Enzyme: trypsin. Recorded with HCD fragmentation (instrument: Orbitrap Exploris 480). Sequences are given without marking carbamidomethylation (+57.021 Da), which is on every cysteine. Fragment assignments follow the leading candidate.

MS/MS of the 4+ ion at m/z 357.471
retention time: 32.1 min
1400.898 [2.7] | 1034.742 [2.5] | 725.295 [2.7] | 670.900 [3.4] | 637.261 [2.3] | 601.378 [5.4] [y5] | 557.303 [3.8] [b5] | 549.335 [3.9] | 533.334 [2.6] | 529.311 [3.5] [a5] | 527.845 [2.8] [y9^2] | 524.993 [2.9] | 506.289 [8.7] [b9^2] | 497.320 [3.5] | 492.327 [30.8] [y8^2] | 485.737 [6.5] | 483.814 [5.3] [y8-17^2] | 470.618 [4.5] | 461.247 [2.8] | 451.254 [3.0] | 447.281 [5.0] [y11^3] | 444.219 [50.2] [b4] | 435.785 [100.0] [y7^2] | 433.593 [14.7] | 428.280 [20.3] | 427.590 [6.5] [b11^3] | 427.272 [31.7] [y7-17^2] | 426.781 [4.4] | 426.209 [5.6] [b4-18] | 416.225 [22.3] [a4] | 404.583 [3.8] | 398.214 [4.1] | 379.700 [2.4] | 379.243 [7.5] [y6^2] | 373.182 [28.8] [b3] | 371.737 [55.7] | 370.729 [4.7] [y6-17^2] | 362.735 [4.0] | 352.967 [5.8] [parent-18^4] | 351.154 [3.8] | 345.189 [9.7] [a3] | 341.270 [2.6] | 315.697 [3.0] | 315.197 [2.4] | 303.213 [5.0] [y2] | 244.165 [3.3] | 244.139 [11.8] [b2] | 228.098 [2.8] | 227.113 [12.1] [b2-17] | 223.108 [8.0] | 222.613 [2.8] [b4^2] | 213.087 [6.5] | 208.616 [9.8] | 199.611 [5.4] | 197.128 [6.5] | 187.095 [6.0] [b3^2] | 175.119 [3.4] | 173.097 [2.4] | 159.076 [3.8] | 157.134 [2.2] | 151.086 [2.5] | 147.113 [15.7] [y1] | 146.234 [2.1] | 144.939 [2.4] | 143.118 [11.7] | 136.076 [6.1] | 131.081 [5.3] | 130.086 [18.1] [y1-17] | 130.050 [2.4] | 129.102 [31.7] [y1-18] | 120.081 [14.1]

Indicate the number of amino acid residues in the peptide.
The peptide is 12 residues long.

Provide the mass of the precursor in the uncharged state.
Mass (neutral) 1425.855 Da, computed as (m/z − 1.00728) × 4.

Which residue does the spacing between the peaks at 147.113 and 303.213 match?
The step is 156.100; arginine (R) has residue mass 156.101 and matches it.

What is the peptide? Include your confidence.
SREAILRANLRK
How sure: 99%

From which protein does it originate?
vesicle-fusing ATPase (LOC113505390, A0A7E5WSU8), residues 651 to 662.

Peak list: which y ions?
y1, y2, y5, y6, y7, y8, y9 and y11.

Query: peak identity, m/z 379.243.
Ion: y6^2. m/z: 379.243. Corresponds to the last 6 residues (RANLRK), charge 2+.

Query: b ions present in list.
b2, b3, b4, b5, b9 and b11.